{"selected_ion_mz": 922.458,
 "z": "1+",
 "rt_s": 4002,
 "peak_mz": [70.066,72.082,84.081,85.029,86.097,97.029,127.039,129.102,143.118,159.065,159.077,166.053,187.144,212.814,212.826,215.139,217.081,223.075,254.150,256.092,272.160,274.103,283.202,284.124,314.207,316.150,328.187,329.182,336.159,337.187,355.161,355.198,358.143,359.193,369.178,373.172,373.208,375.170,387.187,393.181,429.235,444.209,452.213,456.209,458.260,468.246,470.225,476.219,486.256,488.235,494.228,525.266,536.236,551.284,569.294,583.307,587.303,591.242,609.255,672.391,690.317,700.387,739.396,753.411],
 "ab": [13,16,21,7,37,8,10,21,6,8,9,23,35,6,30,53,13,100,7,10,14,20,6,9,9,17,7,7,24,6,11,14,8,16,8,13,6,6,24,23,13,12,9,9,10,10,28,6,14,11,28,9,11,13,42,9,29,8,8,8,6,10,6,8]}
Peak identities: 166.053 is y1, 223.075 is y2, 336.159 is y3, 393.181 is y4, 494.228 is y5, 609.255 is y6, 215.139 is b2, 314.207 is b3, 429.235 is b4, 587.303 is b6, 700.387 is b7, 159.077 is y2-CH4SO, 272.160 is y3-CH4SO, 329.182 is y4-CH4SO, 375.170 is y4-H2O, 476.219 is y5-H2O, 591.242 is y6-H2O, 690.317 is y7-H2O, 569.294 is b6-H2O, 739.396 is b8-H2O, 187.144 is a2, 672.391 is a7, 217.081 is int(DT), 256.092 is int(DTG-H2O), 274.103 is int(DTG), 316.150 is int(VDT), 328.187 is int(IVD), 373.172 is int(VDTG), 387.187 is int(DTGI), 72.082 is immonium V, 86.097 is immonium L/I
Putative peptide: TIVDTGIGM(ox) (low, 50%) or TLVDTGIGM(ox) (low, 50%)
Measured neutral mass: 921.451 Da

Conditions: Sample source (organism): Homo sapiens. The sample: strain: HAP1; material: cultured cells; extract: HLA class I immunopeptides (W6/32 immunoprecipitation). Digestion protocol: none (no protease). Fragmentation: HCD; instrument: Q Exactive HF.